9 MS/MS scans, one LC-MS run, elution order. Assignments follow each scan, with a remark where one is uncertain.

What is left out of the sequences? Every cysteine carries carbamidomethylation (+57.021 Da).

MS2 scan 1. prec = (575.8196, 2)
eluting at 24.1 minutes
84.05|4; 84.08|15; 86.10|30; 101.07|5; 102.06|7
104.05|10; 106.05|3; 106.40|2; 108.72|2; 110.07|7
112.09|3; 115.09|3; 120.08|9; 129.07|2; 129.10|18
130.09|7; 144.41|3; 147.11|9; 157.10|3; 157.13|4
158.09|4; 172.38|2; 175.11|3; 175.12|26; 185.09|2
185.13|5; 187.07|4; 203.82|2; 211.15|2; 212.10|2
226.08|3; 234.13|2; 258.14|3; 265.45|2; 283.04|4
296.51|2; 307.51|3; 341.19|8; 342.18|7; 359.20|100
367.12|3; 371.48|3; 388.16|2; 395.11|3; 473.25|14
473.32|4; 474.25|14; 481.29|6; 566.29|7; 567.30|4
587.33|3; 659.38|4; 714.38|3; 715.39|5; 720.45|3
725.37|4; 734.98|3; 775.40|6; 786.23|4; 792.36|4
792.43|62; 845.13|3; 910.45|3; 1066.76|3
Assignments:
ion	m/z
y1 +R	175.12
y3 +PS	359.20
b2 +NP	212.10
b4 +LR	481.29
b7 +PVD	792.43
y1-NH3	158.09
y3-H2O	341.19
y3-NH3	342.18
b7-NH3	775.40
prec-NH3 2+	567.30
internal PS-CO	157.10
internal PS	185.09
immonium L/I	86.10
immonium R-NH3	112.09
Top candidate: NPLRPVDPSR (prob. 0.90)
Calculated monoisotopic mass: 1149.6255 Da; Precursor error: -0.7 ppm; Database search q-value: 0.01; Order not fixed by the main ion series: N1-P2, L3-R4, P5-D7, P8-S9

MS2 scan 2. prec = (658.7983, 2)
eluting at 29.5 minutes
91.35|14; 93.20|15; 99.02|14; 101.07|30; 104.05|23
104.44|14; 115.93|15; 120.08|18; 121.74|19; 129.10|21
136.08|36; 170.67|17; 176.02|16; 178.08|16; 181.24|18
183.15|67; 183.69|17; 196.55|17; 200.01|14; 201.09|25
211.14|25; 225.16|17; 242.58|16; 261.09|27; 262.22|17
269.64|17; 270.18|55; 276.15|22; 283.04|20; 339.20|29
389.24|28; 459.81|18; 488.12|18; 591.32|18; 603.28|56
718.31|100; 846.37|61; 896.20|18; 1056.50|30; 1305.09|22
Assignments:
ion	m/z
y2 +EK	276.15
y9	1056.50
b2 +EM	261.09
y1-H2O	129.10
immonium Q	101.07
immonium M	104.05
immonium Y	136.08
Top candidate: EMTSMIQGYEK (prob. 0.60)

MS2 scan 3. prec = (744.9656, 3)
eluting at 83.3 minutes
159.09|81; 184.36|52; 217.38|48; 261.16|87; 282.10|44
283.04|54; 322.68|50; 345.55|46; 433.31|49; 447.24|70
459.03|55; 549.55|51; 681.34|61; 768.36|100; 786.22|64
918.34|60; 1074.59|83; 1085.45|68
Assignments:
ion	m/z
y2 +NK	261.16
y3 +W	447.24
y5 +SF	681.34
y6 +S	768.36
y9 +DDS	1085.45
b7	918.34
immonium W	159.09
Top candidate: [Acetyl]-TTEYHDETEDDSSSFWNK (prob. 0.90)
Calculated monoisotopic mass: 2231.8767 Da; Precursor error: -0.8 ppm; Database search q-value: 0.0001; Order not fixed by the main ion series: T1-E7, T8-E9, D10-S12, S14-F15, N17-K18

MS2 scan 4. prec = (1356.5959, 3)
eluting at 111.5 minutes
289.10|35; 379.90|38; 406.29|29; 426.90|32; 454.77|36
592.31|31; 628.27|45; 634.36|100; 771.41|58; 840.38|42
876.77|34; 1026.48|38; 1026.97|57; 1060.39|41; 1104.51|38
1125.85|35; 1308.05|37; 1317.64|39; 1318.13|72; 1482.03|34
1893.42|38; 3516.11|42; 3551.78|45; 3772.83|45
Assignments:
ion	m/z
y6	634.36
y7 +H	771.41
y15 2+	840.38
y18 2+ +VSW	1026.48
y20 2+ +GV	1104.51
y24 2+	1318.13
b11	1060.39
internal GCA	289.10
Top candidate: DSCQGDSGGPVVCNGELQGVVSWGYGCAERDHPGVYAK (prob. 0.60)

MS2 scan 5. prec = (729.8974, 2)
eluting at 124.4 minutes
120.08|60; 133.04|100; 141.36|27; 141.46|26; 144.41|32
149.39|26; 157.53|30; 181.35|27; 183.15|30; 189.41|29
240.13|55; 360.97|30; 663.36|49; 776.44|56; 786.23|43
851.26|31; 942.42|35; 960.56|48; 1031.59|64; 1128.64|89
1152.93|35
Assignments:
ion	m/z
y5	663.36
y6 +L	776.44
y8 +AL	960.56
y9 +A	1031.59
y10 +P	1128.64
internal PAA	240.13
immonium F	120.08
immonium C(cam)	133.04
Top candidate: LGCPAALLNFNIR (prob. 0.90)
Calculated monoisotopic mass: 1457.7813 Da; Precursor error: -0.7 ppm; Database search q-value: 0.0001; Order not fixed by the main ion series: L1-C3, A6-L7, N9-R13

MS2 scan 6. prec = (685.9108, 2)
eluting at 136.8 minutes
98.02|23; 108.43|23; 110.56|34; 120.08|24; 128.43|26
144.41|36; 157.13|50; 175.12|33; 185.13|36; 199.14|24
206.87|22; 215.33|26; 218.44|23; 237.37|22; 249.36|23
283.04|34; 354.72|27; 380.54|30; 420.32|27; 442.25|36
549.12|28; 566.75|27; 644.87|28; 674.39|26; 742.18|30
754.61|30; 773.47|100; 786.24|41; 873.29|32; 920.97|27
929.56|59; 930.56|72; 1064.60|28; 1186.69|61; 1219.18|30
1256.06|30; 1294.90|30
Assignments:
ion	m/z
y1 +R	175.12
y5	674.39
y6 +V	773.47
y8 +GV	929.56
y11 +SGL	1186.69
b2 +LA	185.13
a2	157.13
Top candidate: LASGLGVVWIISR (prob. 0.90)
Calculated monoisotopic mass: 1369.8082 Da; Precursor error: -0.8 ppm; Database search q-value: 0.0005; Order not fixed by the main ion series: L1-A2, S3-L5, G6-V7, W9-S12

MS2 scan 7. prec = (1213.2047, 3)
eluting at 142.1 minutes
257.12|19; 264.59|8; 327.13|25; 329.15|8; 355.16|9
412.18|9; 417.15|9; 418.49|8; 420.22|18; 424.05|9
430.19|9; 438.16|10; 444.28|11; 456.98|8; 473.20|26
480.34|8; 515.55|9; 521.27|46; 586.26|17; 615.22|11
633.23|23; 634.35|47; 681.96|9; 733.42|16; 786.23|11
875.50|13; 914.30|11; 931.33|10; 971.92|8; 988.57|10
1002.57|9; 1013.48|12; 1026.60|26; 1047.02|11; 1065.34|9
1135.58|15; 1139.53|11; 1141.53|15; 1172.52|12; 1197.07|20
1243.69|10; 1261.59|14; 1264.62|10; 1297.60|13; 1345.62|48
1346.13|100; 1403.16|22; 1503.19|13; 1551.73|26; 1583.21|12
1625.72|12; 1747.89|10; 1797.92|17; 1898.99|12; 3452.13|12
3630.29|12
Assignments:
ion	m/z
y3 +WSK	420.22
y4 +T	521.27
y5 +L	634.35
y6 +V	733.42
y8 +AA	875.50
y10 +ME	1135.58
y11 +E	1264.62
y14 +SEA	1551.73
y22 2+	1197.07
y23 2+ +E	1261.59
y25 2+ +PA	1345.62
y28 2+ +NSN	1503.19
y29 2+ +C	1583.21
b4	473.20
b5 +C	633.23
b3-H2O	327.13
b5-H2O	615.22
b8-NH3	931.33
internal QQ	257.12
internal PAEG	355.16
internal NPAE	412.18
internal QQC	417.15
y25 2+ 13C	1346.13
Top candidate: DTQQCNSNPAEGDEGERVVSEAEMEAAVLTWSK (prob. 0.90)
Calculated monoisotopic mass: 3636.5944 Da; Precursor error: -0.6 ppm; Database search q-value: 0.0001; Order not fixed by the main ion series: D1-Q4, N6-N8, P9-A10, G12-V19, S20-A22, M24-E25, W31-K33

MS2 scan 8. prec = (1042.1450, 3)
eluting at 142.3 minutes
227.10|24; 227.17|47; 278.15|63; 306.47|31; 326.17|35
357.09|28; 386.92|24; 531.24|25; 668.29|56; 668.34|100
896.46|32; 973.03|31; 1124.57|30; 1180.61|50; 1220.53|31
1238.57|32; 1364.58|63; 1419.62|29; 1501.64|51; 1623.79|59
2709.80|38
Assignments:
ion	m/z
y2 +MK	278.15
y12	1364.58
y13 +H	1501.64
b6	531.24
b7 +H	668.29
b11	1124.57
b15	1623.79
Top candidate: SSGDLAHPLVFCPELHFSEFTSAMADMK (prob. 0.60)

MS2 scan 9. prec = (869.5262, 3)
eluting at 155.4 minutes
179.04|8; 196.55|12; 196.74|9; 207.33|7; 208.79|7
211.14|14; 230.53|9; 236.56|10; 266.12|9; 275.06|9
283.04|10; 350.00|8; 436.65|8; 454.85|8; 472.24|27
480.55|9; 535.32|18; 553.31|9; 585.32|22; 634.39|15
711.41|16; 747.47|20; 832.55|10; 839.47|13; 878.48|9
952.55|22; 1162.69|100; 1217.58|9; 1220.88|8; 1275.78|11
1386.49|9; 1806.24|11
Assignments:
ion	m/z
y7	711.41
y8 +Q	839.47
y9 +L	952.55
y11 +PL	1162.69
y12 +I	1275.78
b4	472.24
b5 +L	585.32
internal LP	211.14
internal PPVLQ	535.32
internal PPVLQV	634.39
Top candidate: ITQELPPVLQVLIPLLQSPLAAPR (prob. 0.90)
Calculated monoisotopic mass: 2605.5571 Da; Precursor error: -0.1 ppm; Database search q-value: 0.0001; Order not fixed by the main ion series: I1-E4, P6-L12, P14-L15, S18-R24

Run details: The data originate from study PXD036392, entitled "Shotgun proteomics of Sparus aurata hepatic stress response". Species of origin: Sparus aurata. Recorded for this sample: material: liver; trial: net handling; time: 45 days. The protein sample was treated with trypsin for digestion. Spectrometer: Q Exactive.